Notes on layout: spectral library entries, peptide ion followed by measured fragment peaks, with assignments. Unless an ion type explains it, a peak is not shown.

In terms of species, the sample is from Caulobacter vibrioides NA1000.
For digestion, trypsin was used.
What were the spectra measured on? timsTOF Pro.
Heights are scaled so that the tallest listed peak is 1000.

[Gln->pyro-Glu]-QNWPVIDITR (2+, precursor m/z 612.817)
276.165[54] "y(2)+"
384.170[50] "a(3)+"
394.151[32] "b(3)-H2O+"
412.163[205] "b(3)+"
425.238[30] "PVID internal"
481.217[19] "a(4)+"
491.775[38] "y(8)-NH3++"
500.284[117] "y(8)++"
504.279[349] "y(4)+"
509.209[154] "b(4)+"
617.367[246] "y(5)+"
704.353[28] "b(6)-NH3+"
716.432[98] "y(6)+"
813.485[1000] "y(7)+"
Confidence in the match: 0.90

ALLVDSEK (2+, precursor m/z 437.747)
328.184[52] "LVD internal"
332.107[17] "DSE internal"
363.190[134] "y(3)+"
460.203[79] "y(4)-H2O+"
461.187[18] "y(4)-NH3+"
478.215[260] "y(4)+"
559.275[10] "y(5)-H2O+"
577.278[448] "y(5)+"
672.345[27] "y(6)-H2O+"
690.366[1000] "y(6)+"
803.447[45] "y(7)+"
Confidence in the match: 0.99